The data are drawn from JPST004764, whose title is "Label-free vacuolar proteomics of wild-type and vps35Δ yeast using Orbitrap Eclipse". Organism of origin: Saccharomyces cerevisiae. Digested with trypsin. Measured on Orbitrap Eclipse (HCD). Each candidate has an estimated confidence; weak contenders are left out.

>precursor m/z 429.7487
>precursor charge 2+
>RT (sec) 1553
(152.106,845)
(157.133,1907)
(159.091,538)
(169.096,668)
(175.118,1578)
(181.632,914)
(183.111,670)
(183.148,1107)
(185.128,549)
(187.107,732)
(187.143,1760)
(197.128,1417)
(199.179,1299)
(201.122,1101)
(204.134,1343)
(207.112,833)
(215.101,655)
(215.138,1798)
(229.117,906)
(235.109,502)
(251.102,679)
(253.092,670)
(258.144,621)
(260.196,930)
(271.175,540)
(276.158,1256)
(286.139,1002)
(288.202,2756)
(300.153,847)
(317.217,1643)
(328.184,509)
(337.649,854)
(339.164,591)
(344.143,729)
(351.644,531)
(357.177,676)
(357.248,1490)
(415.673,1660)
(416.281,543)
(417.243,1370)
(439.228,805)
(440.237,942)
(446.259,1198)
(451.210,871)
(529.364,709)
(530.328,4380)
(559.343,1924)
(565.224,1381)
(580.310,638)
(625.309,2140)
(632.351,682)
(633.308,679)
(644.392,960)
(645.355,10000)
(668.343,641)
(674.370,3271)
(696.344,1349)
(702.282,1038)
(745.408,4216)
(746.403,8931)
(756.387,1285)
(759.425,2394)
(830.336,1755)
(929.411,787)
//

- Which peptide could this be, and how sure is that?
    LADLGLEK | very high

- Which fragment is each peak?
  y2 276.16, y4 446.26, y5 559.34, y6 674.37, y7 745.41, b2 185.13, b3 300.15, y2-H2O 258.14, a2 157.13

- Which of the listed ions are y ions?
  y2, y4, y5, y6 and y7.

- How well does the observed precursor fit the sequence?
  The mass error is -3.5 ppm, as the calculated m/z is 429.7502.